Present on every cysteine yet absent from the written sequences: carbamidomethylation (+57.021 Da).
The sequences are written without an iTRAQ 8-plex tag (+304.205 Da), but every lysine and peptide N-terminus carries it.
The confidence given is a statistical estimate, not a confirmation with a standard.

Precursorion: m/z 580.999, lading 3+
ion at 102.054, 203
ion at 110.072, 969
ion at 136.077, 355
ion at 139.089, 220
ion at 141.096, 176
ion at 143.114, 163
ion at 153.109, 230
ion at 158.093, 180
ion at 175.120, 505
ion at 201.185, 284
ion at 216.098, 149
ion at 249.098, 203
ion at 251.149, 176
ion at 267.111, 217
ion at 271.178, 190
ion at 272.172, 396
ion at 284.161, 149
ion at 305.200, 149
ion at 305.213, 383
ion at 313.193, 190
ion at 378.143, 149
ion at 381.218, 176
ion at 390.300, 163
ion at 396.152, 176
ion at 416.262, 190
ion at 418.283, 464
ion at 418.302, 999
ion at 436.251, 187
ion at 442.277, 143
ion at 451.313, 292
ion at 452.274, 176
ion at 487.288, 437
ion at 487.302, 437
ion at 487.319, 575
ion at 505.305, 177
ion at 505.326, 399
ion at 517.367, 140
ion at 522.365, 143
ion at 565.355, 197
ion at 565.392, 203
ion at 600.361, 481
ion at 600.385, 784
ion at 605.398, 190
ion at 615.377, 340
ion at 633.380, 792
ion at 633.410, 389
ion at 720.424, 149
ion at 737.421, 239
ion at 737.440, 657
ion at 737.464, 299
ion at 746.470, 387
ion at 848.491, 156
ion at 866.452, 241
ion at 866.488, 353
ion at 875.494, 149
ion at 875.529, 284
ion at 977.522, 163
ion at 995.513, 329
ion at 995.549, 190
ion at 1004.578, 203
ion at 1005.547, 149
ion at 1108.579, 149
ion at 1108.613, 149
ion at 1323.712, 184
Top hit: LSQLEEHLAQLR
Chance of being right: 0.99
Not ruled out: none close
PTMs: only the fixed ones
Intensity explained: 59%
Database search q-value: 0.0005
Protein's organism: Felis catus
Residues the ladder does not order: Q10-L11
Assignments: 102.054 Imm-E, 110.072 Imm-H, 158.093 y1-NH3, 175.120 y1, 216.098 int. SQ, 249.098 int. EH-H2O, 251.149 int. HL, 267.111 int. EH, 271.178 y2-NH3, 305.213 intact tag, 378.143 int. EEH-H2O, 390.300 a1, 396.152 int. EEH, 416.262 y3, 418.302 b1, 487.302 y4, 487.319 b2-H2O, 505.326 b2, 600.385 y5, 605.398 a3, 615.377 b3-H2O, 633.380 b3, 720.424 y6-NH3, 737.440 y6, 746.470 b4, 866.488 y7, 875.529 b5, 977.522 y8-H2O, 995.513 y8, 1108.613 y9, 1323.712 y11

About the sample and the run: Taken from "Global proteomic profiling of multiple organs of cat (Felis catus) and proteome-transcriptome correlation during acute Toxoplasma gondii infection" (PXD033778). Sample organism: Felis catus. Sample details: time: 7 days post-infection. Digested with trypsin. Spectrometer: TripleTOF 5600.